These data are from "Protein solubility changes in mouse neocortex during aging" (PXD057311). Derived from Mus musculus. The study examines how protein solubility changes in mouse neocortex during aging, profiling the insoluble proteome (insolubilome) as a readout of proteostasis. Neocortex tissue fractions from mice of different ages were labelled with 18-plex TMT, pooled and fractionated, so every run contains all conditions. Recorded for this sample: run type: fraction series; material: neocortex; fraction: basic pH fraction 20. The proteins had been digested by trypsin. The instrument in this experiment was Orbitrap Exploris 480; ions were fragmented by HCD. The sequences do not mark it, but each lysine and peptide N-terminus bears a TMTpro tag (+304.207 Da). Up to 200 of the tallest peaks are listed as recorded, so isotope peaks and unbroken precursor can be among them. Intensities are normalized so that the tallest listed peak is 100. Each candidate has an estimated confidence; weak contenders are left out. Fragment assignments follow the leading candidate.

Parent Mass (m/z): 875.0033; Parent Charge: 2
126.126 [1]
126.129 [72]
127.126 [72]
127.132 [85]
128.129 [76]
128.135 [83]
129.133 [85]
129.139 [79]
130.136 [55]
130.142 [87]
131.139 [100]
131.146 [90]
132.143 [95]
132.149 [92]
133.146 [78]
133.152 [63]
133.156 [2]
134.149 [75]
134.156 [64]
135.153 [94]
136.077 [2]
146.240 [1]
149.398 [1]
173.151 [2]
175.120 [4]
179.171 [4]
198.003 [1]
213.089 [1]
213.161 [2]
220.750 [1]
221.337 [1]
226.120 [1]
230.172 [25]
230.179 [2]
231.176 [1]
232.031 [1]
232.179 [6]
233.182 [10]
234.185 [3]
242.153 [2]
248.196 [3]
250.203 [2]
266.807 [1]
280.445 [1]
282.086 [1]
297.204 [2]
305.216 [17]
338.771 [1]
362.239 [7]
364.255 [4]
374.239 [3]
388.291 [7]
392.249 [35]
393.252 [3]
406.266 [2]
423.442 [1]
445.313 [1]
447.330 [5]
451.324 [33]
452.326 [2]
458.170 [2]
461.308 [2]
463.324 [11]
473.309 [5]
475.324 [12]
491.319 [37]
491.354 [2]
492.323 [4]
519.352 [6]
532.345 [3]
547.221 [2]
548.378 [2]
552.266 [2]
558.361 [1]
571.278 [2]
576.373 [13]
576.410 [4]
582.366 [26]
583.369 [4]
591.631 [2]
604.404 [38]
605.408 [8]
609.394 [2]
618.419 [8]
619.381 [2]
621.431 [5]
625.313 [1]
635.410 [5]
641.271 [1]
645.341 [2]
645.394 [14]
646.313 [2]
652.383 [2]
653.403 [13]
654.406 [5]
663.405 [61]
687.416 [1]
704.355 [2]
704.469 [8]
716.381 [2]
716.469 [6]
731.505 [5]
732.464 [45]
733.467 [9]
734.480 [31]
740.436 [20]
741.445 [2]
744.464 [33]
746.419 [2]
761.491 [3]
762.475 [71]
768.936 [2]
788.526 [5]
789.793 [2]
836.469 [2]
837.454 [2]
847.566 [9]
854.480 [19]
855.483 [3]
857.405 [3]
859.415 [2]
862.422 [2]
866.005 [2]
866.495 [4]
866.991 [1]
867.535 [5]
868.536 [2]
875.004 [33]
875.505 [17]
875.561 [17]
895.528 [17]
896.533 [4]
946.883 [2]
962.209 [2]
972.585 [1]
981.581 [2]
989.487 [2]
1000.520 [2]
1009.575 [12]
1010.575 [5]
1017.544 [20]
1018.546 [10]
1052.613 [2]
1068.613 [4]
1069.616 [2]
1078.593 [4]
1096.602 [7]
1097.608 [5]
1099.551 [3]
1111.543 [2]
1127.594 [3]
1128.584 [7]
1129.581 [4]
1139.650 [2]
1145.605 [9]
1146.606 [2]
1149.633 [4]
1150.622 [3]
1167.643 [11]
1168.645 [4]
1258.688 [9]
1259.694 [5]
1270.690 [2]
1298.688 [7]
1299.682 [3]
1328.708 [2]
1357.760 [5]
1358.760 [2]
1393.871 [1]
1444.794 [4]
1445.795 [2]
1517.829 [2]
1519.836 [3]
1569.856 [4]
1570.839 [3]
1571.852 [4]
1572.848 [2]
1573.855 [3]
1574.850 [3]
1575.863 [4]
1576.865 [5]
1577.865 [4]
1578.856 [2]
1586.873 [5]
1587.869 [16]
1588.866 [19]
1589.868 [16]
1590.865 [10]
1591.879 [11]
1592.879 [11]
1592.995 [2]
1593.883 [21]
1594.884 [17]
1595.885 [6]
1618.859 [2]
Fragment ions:
126.13,reporter
126.13,reporter
127.13,reporter
127.13,reporter
128.13,reporter
128.14,reporter
129.13,reporter
129.14,reporter
130.14,reporter
130.14,reporter
131.14,reporter
131.15,reporter
132.14,reporter
132.15,reporter
133.15,reporter
133.15,reporter
133.16,reporter
134.15,reporter
134.16,reporter
135.15,reporter
136.08,Y immonium
213.16,internal VL
242.15,internal LQ
305.22,intact tag
364.26,a1
392.25,b1
393.25,b1 iso1
451.32,y1
452.33,y1 iso1
463.32,a2
473.31,b2-H2O
491.32,b2
492.32,b2 iso1
576.41,a3
582.37,y2
583.37,y2 iso1
604.40,b3
605.41,b3 iso1
653.40,y3
654.41,y3 iso1
704.47,a4
732.46,b4
733.47,b4 iso1
740.44,y4
741.45,y4 iso1
836.47,y5-H2O
837.45,y5-NH3
854.48,y5
855.48,y5 iso1
866.01,parent-H2O^2
866.50,parent-NH3^2
866.99,parent-NH3^2 iso1
867.54,a5
868.54,a5 iso1
875.00,parent^2
875.51,parent^2 iso1
895.53,b5
896.53,b5 iso1
981.58,a6
1000.52,y6-NH3
1009.58,b6
1010.58,b6 iso1
1017.54,y6
1018.55,y6 iso1
1068.61,a7
1069.62,a7 iso1
1078.59,b7-H2O
1096.60,b7
1097.61,b7 iso1
1127.59,y7-H2O
1128.58,y7-NH3
1129.58,y7-NH3 iso1
1139.65,a8
1145.61,y7
1146.61,y7 iso1
1149.63,b8-H2O
1150.62,b8-NH3
1167.64,b8
1168.65,b8 iso1
1258.69,y8
1259.69,y8 iso1
1270.69,a9
1298.69,b9
1299.68,b9 iso1
1357.76,y9
1358.76,y9 iso1
Possible identities:
#1 SVLQYNSAMK (0.99)
Elemental formula: C65[13C]14H131N15[15N]4O22S | Explained intensity: 76% | Bond coverage: 9 of 9 | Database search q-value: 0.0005 | Protein match: Phosphatidylinositol 4-kinase alpha (Pi4ka, E9Q3L2) | Residues: 846-855 | Precursor neutral mass: 1747.992 Da